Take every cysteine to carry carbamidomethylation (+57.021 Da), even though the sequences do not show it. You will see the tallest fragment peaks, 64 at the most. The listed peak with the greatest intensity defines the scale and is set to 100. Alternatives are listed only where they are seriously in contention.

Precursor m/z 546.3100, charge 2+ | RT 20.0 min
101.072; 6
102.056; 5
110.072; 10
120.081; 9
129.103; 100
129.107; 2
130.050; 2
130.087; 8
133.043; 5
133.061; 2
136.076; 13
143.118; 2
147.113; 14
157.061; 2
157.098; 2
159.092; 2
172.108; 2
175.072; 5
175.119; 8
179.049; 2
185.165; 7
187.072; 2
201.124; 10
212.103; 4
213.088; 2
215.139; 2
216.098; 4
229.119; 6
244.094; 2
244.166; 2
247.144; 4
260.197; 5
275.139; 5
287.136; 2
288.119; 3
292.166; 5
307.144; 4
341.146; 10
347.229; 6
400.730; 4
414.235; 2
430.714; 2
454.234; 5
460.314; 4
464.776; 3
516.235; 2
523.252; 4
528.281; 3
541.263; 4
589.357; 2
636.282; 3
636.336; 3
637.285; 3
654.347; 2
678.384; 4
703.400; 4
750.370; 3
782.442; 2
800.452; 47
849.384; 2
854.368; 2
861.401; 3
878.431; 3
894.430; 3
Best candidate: YKPNEISLK (confident)
Molecular formula: C50H82N12O15
Calculated monoisotopic mass: 1090.6023 Da
Bond coverage: 8 of 8
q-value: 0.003
Fragment matches:
101.072; 6 = none
102.056; 5 = Imm-E
110.072; 10 = none
120.081; 9 = none
129.103; 100 = y1-18
129.107; 2 = none
130.050; 2 = none
130.087; 8 = y1-17
133.043; 5 = none
133.061; 2 = none
136.076; 13 = Imm-Y
143.118; 2 = none
147.113; 14 = y1
157.061; 2 = none
157.098; 2 = none
159.092; 2 = none
172.108; 2 = none
175.072; 5 = none
175.119; 8 = none
179.049; 2 = none
185.165; 7 = none
187.072; 2 = none
201.124; 10 = none
212.103; 4 = none
213.088; 2 = none
215.139; 2 = none
216.098; 4 = none
229.119; 6 = none
244.094; 2 = none
244.166; 2 = none
247.144; 4 = none
260.197; 5 = y2
275.139; 5 = b2-17
287.136; 2 = none
288.119; 3 = none
292.166; 5 = b2
307.144; 4 = none
341.146; 10 = int PNE
347.229; 6 = y3
400.730; 4 = y7^2
414.235; 2 = none
430.714; 2 = none
454.234; 5 = none
460.314; 4 = y4
464.776; 3 = y8^2
516.235; 2 = none
523.252; 4 = none
528.281; 3 = none
541.263; 4 = int PNEIS
589.357; 2 = y5
636.282; 3 = none
636.336; 3 = none
637.285; 3 = none
654.347; 2 = int PNEISL
678.384; 4 = none
703.400; 4 = y6
750.370; 3 = none
782.442; 2 = y7-18
800.452; 47 = y7
849.384; 2 = none
854.368; 2 = none
861.401; 3 = none
878.431; 3 = none
894.430; 3 = none

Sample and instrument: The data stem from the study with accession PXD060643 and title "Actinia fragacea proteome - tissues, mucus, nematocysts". The specimen is from Actinia fragacea. Recorded for this sample: extract: SDT buffer protein extract, trypsin digest. Proteolysis was carried out with trypsin. MS instrument: Q Exactive HF | fragmentation: HCD.